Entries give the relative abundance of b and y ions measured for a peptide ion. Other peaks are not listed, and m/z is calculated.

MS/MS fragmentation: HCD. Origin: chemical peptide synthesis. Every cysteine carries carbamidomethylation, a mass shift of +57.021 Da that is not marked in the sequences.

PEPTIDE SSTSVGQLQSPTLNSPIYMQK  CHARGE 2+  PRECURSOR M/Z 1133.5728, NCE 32
147.11 | 4 = y1
175.07 | 4 = b2
275.17 | 8 = y2
363.15 | 7 = b4
406.21 | 20 = y3
462.22 | 9 = b5
519.24 | 3 = b6
569.28 | 31 = y4
646.34 | 3 = y11 2+
647.30 | 10 = b7
689.86 | 2 = y12 2+
760.38 | 14 = b8
779.41 | 55 = y6
810.43 | 4 = y14 2+
866.44 | 31 = y7
888.44 | 4 = b9
975.47 | 6 = b10
980.49 | 23 = y8
1093.57 | 15 = y9
1194.62 | 8 = y10
1291.67 | 100 = y11
1378.70 | 67 = y12
1506.76 | 25 = y13
1619.85 | 26 = y14
1804.93 | 20 = y16

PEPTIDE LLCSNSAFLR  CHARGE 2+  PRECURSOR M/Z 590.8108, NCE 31
175.12 | 10 = y1
227.18 | 18 = b2
288.20 | 6 = y2
387.21 | 6 = b3
435.27 | 8 = y3
477.73 | 15 = y8 2+
506.31 | 9 = y4
534.27 | 5 = y9 2+
593.34 | 18 = y5
707.38 | 23 = y6
794.42 | 50 = y7
954.45 | 100 = y8
1067.53 | 10 = y9

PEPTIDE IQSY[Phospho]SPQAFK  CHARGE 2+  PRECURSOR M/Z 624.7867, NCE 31
147.11 | 8 = y1
242.15 | 29 = b2
294.18 | 12 = y2
329.18 | 3 = b3
365.22 | 18 = y3
493.28 | 2 = y4
504.22 | 2 = y8 2+
568.24 | 5 = y9 2+
590.33 | 29 = y5
659.24 | 1 = b5
677.36 | 15 = y6
920.39 | 13 = y7
1007.42 | 100 = y8

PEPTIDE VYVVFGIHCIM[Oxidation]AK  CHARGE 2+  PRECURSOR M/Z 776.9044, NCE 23
147.11 | 12 = y1
218.15 | 13 = y2
263.14 | 84 = b2
362.21 | 100 = b3
365.19 | 16 = y3
461.28 | 36 = b4
473.24 | 7 = y8 2+
546.77 | 29 = y9 2+
596.30 | 48 = y10 2+
608.34 | 24 = b5
638.30 | 22 = y5
645.84 | 65 = y11 2+
665.37 | 18 = b6
727.37 | 14 = y12 2+
775.36 | 74 = y6
778.45 | 17 = b7
888.44 | 17 = y7
915.51 | 15 = b8
945.46 | 80 = y8
1075.54 | 9 = b9
1092.53 | 85 = y9
1188.62 | 10 = b10
1191.60 | 31 = y10
1290.67 | 16 = y11
1335.66 | 9 = b11
1406.70 | 8 = b12

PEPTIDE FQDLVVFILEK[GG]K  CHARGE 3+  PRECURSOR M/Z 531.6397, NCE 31
147.11 | 7 = y1
276.13 | 10 = b2
316.19 | 8 = y4 2+
372.73 | 6 = y5 2+
389.25 | 31 = y2
391.16 | 13 = b3
446.27 | 4 = y6 2+
495.80 | 2 = y7 2+
504.25 | 12 = b4
518.29 | 43 = y3
603.31 | 28 = b5
631.38 | 100 = y4
702.38 | 32 = b6
744.46 | 37 = y5
849.45 | 24 = b7
891.53 | 32 = y6
962.53 | 4 = b8
990.60 | 7 = y7
1089.67 | 2 = y8

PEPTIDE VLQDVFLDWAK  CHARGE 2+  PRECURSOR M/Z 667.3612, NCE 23
147.11 | 6 = y1
213.16 | 57 = b2
218.15 | 8 = y2
341.22 | 31 = b3
390.21 | 1 = y6 2+
404.23 | 12 = y3
456.25 | 21 = b4
519.26 | 27 = y4
555.31 | 30 = b5
561.28 | 100 = y9 2+
617.83 | 29 = y10 2+
632.34 | 23 = y5
702.38 | 9 = b6
779.41 | 68 = y6
815.47 | 6 = b7
878.48 | 17 = y7
930.49 | 4 = b8
993.50 | 55 = y8
1116.57 | 2 = b9
1121.56 | 61 = y9
1187.61 | 2 = b10
1234.65 | 3 = y10

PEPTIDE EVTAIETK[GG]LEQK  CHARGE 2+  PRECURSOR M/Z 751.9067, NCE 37
147.11 | 21 = y1
229.12 | 67 = b2
275.17 | 24 = y2
330.17 | 35 = b3
401.20 | 21 = b4
404.21 | 25 = y3
514.29 | 3 = b5
517.30 | 65 = y4
550.30 | 9 = b9 2+
587.33 | 6 = y9 2+
759.44 | 43 = y5
860.48 | 67 = y6
989.53 | 100 = y7
1102.61 | 48 = y8
1173.65 | 20 = y9
1274.70 | 22 = y10

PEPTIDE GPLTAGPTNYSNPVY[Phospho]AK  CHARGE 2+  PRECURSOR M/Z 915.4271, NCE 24
147.11 | 8 = y1
155.08 | 10 = b2
218.15 | 23 = y2
268.17 | 11 = b3
369.21 | 23 = b4
440.25 | 33 = b5
461.18 | 31 = y3
497.27 | 23 = b6
560.25 | 2 = y4
657.30 | 67 = y5
667.29 | 11 = y11 2+
695.37 | 4 = b8
695.81 | 19 = y12 2+
731.32 | 15 = y13 2+
771.34 | 17 = y6
781.85 | 62 = y14 2+
809.42 | 7 = b9
838.39 | 5 = y15 2+
858.38 | 24 = y7
886.92 | 5 = y16 2+
972.48 | 8 = b10
1021.44 | 21 = y8
1059.51 | 7 = b11
1135.48 | 13 = y9
1173.55 | 26 = b12
1236.53 | 7 = y10
1333.58 | 62 = y11
1369.67 | 12 = b14
1390.60 | 100 = y12
1461.64 | 37 = y13
1562.69 | 10 = y14
1612.70 | 9 = b15

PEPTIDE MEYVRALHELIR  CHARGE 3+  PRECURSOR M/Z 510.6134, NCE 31
175.12 | 8 = y1
261.09 | 14 = b2
288.20 | 2 = y2
334.20 | 9 = y5 2+
375.68 | 2 = b6 2+
401.29 | 9 = y3
424.15 | 2 = b3
500.76 | 5 = b8 2+
504.31 | 5 = y8 2+
530.33 | 17 = y4
553.84 | 14 = y9 2+
565.28 | 4 = b9 2+
621.82 | 1 = b10 2+
635.37 | 100 = y10 2+
667.39 | 8 = y5
699.90 | 83 = y11 2+
750.36 | 3 = b6
851.51 | 2 = y7
863.44 | 8 = b7

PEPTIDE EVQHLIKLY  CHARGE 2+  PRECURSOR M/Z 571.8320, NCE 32
182.08 | 100 = y1
229.12 | 10 = b2
295.17 | 44 = y2
357.18 | 12 = b3
393.75 | 12 = y6 2+
423.26 | 35 = y3
457.78 | 4 = y7 2+
481.30 | 23 = b8 2+
494.24 | 36 = b4
536.34 | 14 = y4
607.32 | 77 = b5
649.43 | 6 = y5
720.40 | 65 = b6
786.49 | 21 = y6
848.50 | 20 = b7
914.55 | 5 = y7

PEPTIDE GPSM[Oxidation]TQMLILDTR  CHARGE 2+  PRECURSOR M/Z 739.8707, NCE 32
155.08 | 19 = b2
175.12 | 17 = y1
242.11 | 16 = b3
276.17 | 100 = y2
389.15 | 9 = b4
391.19 | 20 = y3
490.20 | 4 = b5
504.28 | 30 = y4
617.36 | 31 = y5
618.26 | 3 = b6
711.36 | 5 = y12 2+
730.45 | 35 = y6
749.30 | 3 = b7
861.49 | 42 = y7
975.46 | 5 = b9
989.54 | 32 = y8
1088.55 | 2 = b10
1090.59 | 39 = y9
1237.63 | 4 = y10
1324.66 | 11 = y11

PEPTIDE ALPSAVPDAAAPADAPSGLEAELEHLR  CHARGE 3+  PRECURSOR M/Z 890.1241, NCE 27
175.12 | 2 = y1
185.13 | 2 = b2
288.20 | 1 = y2
425.26 | 3 = y3
440.25 | 10 = b5
539.32 | 24 = b6
554.30 | 2 = y4
667.39 | 2 = y5
675.85 | 9 = y12 2+
711.37 | 6 = y13 2+
796.43 | 2 = y6
852.93 | 24 = y16 2+
867.47 | 3 = y7
888.45 | 8 = y17 2+
923.97 | 3 = y18 2+
959.49 | 6 = y19 2+
996.51 | 3 = y8
1017.00 | 1 = y20 2+
1065.53 | 100 = y21 2+
1115.06 | 7 = y22 2+
1166.62 | 1 = y10
1242.62 | 6 = y25 2+
1350.70 | 10 = y12
1421.74 | 6 = y13
1704.86 | 9 = y16

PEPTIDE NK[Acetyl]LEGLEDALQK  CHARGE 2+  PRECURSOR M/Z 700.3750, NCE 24
147.11 | 6 = y1
275.17 | 7 = y2
285.16 | 100 = b2
388.26 | 5 = y3
398.24 | 37 = b3
459.29 | 6 = y4
527.28 | 20 = b4
574.32 | 7 = y5
584.30 | 3 = b5
643.35 | 12 = y11 2+
697.39 | 5 = b6
703.36 | 19 = y6
816.45 | 6 = y7
826.43 | 2 = b7
873.47 | 46 = y8
941.46 | 2 = b8
1002.51 | 63 = y9
1012.49 | 6 = b9
1115.59 | 78 = y10
1125.58 | 6 = b10
1253.64 | 2 = b11

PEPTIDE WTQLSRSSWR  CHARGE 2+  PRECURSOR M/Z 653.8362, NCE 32
175.12 | 100 = y1
288.13 | 21 = b2
361.20 | 10 = y2
416.19 | 11 = b3
446.24 | 5 = y7 2+
448.23 | 8 = y3
510.27 | 17 = y8 2+
535.26 | 25 = y4
560.80 | 19 = y9 2+
772.41 | 7 = b6
891.48 | 4 = y7
946.47 | 10 = b8
1132.55 | 29 = b9